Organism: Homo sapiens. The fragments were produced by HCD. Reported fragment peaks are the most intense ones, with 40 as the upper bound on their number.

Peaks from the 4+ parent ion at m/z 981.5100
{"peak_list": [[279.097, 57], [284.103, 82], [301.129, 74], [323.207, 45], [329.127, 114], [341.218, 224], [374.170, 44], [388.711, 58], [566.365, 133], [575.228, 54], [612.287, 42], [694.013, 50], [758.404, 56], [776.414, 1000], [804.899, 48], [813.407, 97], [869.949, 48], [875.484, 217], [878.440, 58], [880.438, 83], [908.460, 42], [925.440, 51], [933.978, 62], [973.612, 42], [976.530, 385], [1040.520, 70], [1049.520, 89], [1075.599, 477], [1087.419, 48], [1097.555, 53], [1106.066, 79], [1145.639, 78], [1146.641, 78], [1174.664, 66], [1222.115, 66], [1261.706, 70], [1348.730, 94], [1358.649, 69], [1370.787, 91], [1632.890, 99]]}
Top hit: WNSGALTSGVHTFPAVLQSSGLYSLSSVVTVPSSSLGTK with an M+1 precursor
Match probability: 90%
Not ruled out: none close
Elemental formula: C175H277N45O57 | Calculated mass: 3921.0160 Da | Explained intensity: 74% | Backbone bonds with an ion: 14 of 38 | Source protein: Immunoglobulin heavy constant gamma 4 (IGHG4, P01861) | Species: Homo sapiens | Precursor neutral mass: 3922.011 Da (M+1 peak) | Order not shown by the fragments: W1-N2, S3-F13, P14-V16, S19-G21, Y23-L25, P32-K39
Assigned peaks:
776.414: y8
1075.599: y11
976.530: y10
341.218: internal VLQ
875.484: y9
813.407: b16(2+)
1348.730: y14
1049.520: b21(2+)
284.103: b2-NH3
1106.066: b22(2+)
301.129: b2
1040.520: b21-H2O(2+)
1261.706: y13
1358.649: b13
1222.115: b24-H2O(2+)
1174.664: y12
933.978: b18(2+)
388.711: y8(2+)
758.404: y8-H2O
1097.555: b22-NH3(2+)
804.899: b16-NH3(2+)
869.949: b17(2+)